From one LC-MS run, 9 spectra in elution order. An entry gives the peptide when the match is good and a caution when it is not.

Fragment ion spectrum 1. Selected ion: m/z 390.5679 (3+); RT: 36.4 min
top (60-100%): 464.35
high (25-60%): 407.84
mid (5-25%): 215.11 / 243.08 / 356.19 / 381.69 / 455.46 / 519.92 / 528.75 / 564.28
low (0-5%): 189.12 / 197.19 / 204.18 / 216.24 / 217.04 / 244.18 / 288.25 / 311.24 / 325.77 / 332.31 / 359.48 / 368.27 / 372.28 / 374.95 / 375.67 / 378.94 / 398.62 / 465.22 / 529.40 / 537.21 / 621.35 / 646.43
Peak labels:
464.35 → y8++
407.84 → y7++
243.08 → b2
528.75 → y9++
215.11 → a2
519.92 → y9-H2O++
356.19 → b3
455.46 → y8-H2O++
Peptide call: LELPASNIK(+57.02)K (uncertain, 55%) / LELPASNIKK(+57.02) (outside chance, 20%) / anything else (outside chance, 25%)
Positional isomers that this scan does not fully resolve.
Neutral mass: 1168.682 Da

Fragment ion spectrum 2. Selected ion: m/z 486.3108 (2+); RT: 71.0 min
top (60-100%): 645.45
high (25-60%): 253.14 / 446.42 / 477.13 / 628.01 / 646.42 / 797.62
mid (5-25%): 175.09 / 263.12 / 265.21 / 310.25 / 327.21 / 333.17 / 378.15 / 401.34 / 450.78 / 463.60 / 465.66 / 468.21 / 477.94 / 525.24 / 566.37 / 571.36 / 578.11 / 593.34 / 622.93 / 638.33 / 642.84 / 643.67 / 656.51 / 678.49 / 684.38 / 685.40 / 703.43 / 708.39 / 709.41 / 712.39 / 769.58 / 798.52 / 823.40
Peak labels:
645.45 → y5
797.62 → b6
477.13 → precursor-H2O++
646.42 → y5 M+1
684.38 → b5
175.09 → y1
401.34 → y3
798.52 → b6 M+1
571.36 → b4
769.58 → a6
327.21 → b2
310.25 → b2-NH3
656.51 → a5
685.40 → b5 M+1
Peptide call: (+57.02)-LRPFLLR (uncertain, 40%) / anything else (uncertain, 60%)
Neutral mass: 970.607 Da

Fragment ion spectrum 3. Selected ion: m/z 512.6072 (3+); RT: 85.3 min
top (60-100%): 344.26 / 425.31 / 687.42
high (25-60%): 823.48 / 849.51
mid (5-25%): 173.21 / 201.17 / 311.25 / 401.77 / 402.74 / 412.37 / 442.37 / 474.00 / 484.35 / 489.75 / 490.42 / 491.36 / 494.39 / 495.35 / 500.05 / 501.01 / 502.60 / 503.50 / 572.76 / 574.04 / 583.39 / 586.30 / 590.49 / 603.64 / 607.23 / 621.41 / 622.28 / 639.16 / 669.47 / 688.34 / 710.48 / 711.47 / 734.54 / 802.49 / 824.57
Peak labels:
425.31 → b7++
344.26 → y6++
687.42 → y6
849.51 → b7
503.50 → y4
621.41 → b5
401.77 → y7++
734.54 → b6
802.49 → y7
590.49 → y5
669.47 → y6-H2O
311.25 → b5++
688.34 → y6 M+1
474.00 → b8++
Peptide call: (+57.02)-IVHVDIDPSEINK (outside chance, 20%) / IVH(+57.02)VDIDPSEINK (outside chance, 15%) / anything else (favoured, 65%)
Positional isomers that this scan does not fully resolve.
Neutral mass: 1534.800 Da

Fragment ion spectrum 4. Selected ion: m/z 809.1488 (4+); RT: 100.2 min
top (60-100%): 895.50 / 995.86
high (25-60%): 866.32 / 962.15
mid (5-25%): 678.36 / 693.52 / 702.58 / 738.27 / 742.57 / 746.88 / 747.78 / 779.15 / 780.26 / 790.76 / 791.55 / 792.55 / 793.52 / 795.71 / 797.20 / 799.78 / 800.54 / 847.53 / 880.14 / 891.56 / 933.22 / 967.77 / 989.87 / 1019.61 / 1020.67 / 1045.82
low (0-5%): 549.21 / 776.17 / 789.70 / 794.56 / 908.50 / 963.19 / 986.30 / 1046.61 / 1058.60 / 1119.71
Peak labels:
995.86 → y28+++
895.50 → y25+++
962.15 → y27+++
866.32 → y24+++
Peptide call: TFTSLSGANDVVAHELTHGVTQETANLEYK via the M+1 peak (outside chance, 35%) / TFTSLSGAN(+0.98)DVVAHELTHGVTQETANLEYK (outside chance, 25%) / TFTSLSGANDVVAHELTHGVTQETAN(+0.98)LEYK (outside chance, 5%) / anything else (outside chance, 35%)
Neutral mass: 3232.566 Da (M+1 peak)

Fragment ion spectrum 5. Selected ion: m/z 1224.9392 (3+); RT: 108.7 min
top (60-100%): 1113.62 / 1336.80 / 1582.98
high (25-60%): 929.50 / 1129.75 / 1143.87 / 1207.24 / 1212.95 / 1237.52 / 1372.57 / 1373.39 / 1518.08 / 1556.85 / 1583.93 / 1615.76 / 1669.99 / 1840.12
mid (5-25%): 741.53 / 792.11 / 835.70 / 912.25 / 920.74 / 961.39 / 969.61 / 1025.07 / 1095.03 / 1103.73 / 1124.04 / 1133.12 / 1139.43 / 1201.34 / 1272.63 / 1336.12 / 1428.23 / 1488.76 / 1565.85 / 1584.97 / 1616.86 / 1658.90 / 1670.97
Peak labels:
1582.98 → y13
1372.57 → y24++
929.50 → b8
1669.99 → y14
1583.93 → y13 M+1
1518.08 → y26++
1840.12 → y16
1556.85 → b14
1129.75 → y9
920.74 → y16++
835.70 → y14++
792.11 → y13++
1565.85 → y13-NH3
1133.12 → b30+++
1670.97 → y14 M+1
Peptide call: NIESGHYQPTTTQVFEGLSPENLYQAHQLLEK via the M+1 peak (uncertain, 45%) / NIESGHYQPTTTQ(+0.98)VFEGLSPENLYQAHQLLEK (outside chance, 5%) / anything else (uncertain, 50%)
Either deamidation, or the instrument picked a heavier isotope.
Neutral mass: 3671.796 Da (M+1 peak)

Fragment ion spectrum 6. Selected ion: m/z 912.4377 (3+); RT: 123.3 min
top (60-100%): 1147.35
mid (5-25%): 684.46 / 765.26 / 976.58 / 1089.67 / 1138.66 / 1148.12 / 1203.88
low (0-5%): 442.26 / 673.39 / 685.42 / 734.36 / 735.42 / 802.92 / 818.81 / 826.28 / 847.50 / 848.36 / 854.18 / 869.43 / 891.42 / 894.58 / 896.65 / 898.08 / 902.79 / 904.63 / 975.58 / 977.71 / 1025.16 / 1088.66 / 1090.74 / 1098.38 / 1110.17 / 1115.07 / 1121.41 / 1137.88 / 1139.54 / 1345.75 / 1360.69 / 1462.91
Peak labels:
1147.35 → y21++
1089.67 → y20-H2O++
765.26 → y21+++
1203.88 → y22++
442.26 → b5
802.92 → y22+++
1025.16 → y19++
Peptide call: EAGAIPFEFNTIGVDDGIAM(+15.99)GHIGMR via the M+1 peak (outside chance, 30%) / EAGAIPFEFNTIGVDDGIAMGHIGM(+15.99)R via the M+1 peak (outside chance, 20%) / EAGAIP(+15.99)FEFNTIGVDDGIAMGHIGMR via the M+1 peak (outside chance, 5%) / anything else (uncertain, 45%)
Positional isomers that this scan does not fully resolve.
Neutral mass: 2734.291 Da (M+1 peak)

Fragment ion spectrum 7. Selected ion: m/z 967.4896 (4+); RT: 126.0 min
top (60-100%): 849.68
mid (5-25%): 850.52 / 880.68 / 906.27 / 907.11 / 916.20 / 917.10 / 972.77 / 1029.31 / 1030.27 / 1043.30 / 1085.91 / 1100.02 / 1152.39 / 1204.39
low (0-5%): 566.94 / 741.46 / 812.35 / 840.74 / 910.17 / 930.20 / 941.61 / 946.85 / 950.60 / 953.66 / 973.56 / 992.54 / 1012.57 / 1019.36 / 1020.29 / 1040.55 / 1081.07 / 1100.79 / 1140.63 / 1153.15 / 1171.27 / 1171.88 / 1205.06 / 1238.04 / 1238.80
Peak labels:
849.68 → y16++
916.20 → b17++
906.27 → y17++
1029.31 → b19++
1204.39 → y34+++
972.77 → b18++
880.68 → b16++
1012.57 → b10
1040.55 → y9
941.61 → b9
812.35 → b8
1140.63 → b11
Peptide call: (+57.02)-VTVDVGIAEAKPEDYDALLIPGGFSPDHLRGDTEGR (outside chance, 25%) / anything else (favoured, 75%)
Neutral mass: 3865.929 Da

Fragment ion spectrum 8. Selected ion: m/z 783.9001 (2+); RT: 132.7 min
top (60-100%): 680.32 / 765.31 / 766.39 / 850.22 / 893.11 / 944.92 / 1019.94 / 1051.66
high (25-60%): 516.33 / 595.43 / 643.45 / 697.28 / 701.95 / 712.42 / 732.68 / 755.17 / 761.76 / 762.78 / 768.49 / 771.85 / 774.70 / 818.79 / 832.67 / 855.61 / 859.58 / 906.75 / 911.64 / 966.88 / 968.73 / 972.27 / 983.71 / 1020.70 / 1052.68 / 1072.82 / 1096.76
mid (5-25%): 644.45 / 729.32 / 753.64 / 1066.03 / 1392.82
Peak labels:
983.71 → y7
774.70 → precursor-H2O++
595.43 → y4
855.61 → y6
1096.76 → y8
859.58 → b7
712.42 → b6
1392.82 → b11
Peptide call: (+57.02)-DGQILQFIEQYR (uncertain, 50%) / D(+57.02)GQILQFIEQYR (outside chance, 10%) / anything else (uncertain, 40%)
Positional isomers that this scan does not fully resolve.
Neutral mass: 1565.786 Da

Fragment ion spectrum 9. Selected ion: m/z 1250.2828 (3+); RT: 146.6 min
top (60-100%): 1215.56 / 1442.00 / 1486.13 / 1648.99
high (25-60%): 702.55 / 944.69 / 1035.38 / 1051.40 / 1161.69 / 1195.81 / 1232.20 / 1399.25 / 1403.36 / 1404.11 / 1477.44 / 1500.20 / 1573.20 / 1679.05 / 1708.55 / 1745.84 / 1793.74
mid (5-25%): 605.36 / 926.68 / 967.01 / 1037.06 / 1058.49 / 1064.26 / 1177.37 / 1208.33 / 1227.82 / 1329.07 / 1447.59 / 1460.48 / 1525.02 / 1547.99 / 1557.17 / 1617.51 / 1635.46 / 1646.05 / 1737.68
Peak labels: none made
Peptide call: unassigned
Neutral mass: 3747.827 Da

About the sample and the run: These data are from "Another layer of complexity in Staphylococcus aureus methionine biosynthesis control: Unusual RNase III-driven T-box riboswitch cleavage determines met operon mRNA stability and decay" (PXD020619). The analysed material came from Staphylococcus aureus subsp. aureus str. Newman. Digest: trypsin. The fragmentation method was CID. Fragments were measured at unit resolution, so match them within 0.5 m/z.